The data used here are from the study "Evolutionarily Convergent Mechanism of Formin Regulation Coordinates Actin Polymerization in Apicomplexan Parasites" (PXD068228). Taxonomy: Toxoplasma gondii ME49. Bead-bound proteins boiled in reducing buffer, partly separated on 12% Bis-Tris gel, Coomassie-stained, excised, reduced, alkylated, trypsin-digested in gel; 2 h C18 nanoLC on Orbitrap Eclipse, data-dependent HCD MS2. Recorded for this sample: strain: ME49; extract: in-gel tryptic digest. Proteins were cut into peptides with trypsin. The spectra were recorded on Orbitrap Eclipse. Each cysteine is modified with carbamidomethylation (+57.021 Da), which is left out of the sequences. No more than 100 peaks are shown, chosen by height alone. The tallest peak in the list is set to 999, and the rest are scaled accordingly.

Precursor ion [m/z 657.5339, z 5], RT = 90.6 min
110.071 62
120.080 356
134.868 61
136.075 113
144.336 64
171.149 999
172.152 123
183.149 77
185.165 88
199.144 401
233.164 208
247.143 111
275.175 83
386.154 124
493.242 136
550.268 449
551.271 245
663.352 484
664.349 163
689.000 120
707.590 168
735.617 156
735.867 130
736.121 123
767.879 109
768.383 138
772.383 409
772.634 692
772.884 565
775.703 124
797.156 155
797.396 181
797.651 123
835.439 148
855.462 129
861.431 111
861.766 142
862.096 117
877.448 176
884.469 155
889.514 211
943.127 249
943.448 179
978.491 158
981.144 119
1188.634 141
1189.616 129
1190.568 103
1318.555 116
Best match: VVFIDEHGLDDFEVSHQKPLTDVIGSMGAK
Confidence: 90%
Modified residues: none; Theoretical neutral mass: 3282.6231 Da; Mass error: +3.1 ppm; From protein: Transmembrane protein (TGME49_289380, S8F388); Residues: 844-873; Organism: Toxoplasma gondii
Assigned peaks: {"171.149": "a2", "663.352": "y7", "550.268": "y6", "199.144": "b2", "120.080": "immonium F", "551.271": "y6 M+1", "877.448": "y9", "664.349": "y7 M+1", "978.491": "y10", "884.469": "y17²⁺", "1188.634": "y12", "493.242": "y5", "172.152": "a2 M+1", "247.143": "internal-VF", "275.175": "y3", "110.071": "immonium H"}